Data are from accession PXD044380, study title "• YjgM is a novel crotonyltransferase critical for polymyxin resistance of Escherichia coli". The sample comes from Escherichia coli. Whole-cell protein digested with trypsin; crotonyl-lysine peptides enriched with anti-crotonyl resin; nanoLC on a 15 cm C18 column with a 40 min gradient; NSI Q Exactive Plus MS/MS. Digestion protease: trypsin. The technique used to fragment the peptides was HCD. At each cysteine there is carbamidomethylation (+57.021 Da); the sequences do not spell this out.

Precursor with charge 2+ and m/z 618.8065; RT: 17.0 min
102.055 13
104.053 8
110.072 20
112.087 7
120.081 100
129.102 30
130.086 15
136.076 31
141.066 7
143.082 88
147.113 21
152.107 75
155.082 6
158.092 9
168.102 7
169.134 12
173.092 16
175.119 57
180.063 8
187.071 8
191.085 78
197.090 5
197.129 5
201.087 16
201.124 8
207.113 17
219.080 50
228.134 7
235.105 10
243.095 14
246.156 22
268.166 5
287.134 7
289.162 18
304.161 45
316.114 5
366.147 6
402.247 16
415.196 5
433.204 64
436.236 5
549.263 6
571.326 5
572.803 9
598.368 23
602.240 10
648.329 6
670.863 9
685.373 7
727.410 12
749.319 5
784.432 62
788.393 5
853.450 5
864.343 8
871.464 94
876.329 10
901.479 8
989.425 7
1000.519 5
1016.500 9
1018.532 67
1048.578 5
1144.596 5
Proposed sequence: SMFSGEK[Crotonyl]INR
Estimated probability: 0.99
Theoretical neutral mass: 1235.5969 Da; Mass error: +1.3 ppm; Intensity explained: 49%; Cleavages seen: 8 of 9; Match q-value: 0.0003; From protein: Glucose-6-phosphate isomerase (pgi, P0A6T2); Position in protein: 81-90; Neutral mass: 1235.598 Da; Residues the ladder does not order: S1-M2
Ions assigned: 175.119 [y1], 289.162 [y2], 402.247 [y3], 598.368 [y4], 727.410 [y5], 784.432 [y6], 871.464 [y7], 436.236 [y7 2+], 1018.532 [y8], 219.080 [b2], 366.147 [b3], 158.092 [y1-NH3], 853.450 [y7-H2O], 1000.519 [y8-H2O], 191.085 [a2], 187.071 [internal-GE], 228.134 [internal-IN], 102.055 [imm E], 104.053 [imm M], 112.087 [imm R-NH3], 120.081 [imm F]